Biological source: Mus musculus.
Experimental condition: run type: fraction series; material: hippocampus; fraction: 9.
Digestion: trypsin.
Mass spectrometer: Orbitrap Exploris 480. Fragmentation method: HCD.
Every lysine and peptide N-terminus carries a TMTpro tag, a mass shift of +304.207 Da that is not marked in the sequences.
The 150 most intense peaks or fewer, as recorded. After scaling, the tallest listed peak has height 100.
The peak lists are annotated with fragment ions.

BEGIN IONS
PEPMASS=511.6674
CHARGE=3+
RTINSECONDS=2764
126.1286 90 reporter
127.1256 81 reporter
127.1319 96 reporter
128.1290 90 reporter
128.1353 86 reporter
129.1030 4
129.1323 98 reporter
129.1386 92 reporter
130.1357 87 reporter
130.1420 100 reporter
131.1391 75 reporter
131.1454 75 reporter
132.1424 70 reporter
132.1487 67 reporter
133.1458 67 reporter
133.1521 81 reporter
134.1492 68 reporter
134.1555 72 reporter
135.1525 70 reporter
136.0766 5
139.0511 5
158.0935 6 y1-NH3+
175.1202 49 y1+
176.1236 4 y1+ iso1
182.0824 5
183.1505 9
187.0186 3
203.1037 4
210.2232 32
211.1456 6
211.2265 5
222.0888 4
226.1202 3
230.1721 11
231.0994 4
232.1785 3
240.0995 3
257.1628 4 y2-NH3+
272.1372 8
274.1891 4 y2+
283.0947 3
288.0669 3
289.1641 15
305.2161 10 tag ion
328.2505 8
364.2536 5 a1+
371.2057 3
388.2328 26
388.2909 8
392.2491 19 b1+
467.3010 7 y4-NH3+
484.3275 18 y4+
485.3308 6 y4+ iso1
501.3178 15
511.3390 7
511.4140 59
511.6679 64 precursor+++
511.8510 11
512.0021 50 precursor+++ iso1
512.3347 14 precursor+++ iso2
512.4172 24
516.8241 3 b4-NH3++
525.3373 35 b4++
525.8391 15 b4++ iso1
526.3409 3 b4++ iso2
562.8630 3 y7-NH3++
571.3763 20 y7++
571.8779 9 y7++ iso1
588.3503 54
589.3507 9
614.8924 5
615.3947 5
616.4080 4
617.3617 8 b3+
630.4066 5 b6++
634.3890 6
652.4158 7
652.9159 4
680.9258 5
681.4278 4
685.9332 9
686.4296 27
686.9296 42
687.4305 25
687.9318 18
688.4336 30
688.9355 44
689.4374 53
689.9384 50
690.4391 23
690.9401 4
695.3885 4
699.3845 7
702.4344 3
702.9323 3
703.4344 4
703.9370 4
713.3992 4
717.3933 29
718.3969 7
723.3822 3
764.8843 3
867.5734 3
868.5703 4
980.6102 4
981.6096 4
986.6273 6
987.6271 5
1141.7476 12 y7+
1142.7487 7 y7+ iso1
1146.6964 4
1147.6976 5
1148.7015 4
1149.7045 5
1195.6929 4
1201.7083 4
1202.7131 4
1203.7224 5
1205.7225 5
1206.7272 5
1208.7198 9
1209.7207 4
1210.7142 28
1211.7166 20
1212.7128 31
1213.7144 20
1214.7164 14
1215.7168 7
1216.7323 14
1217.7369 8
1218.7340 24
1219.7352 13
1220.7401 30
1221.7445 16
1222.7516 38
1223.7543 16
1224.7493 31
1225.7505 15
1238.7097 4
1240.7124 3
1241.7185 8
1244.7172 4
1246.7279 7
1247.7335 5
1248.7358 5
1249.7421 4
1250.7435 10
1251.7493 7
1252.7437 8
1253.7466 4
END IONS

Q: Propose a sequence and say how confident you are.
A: SPQKPIVR (near certain)

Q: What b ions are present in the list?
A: b1, b3, b4 and b6.

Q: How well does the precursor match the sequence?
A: The calculated value is m/z 511.6638, and the resulting error is +7.1 ppm.

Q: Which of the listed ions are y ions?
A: y1, y2, y4 and y7.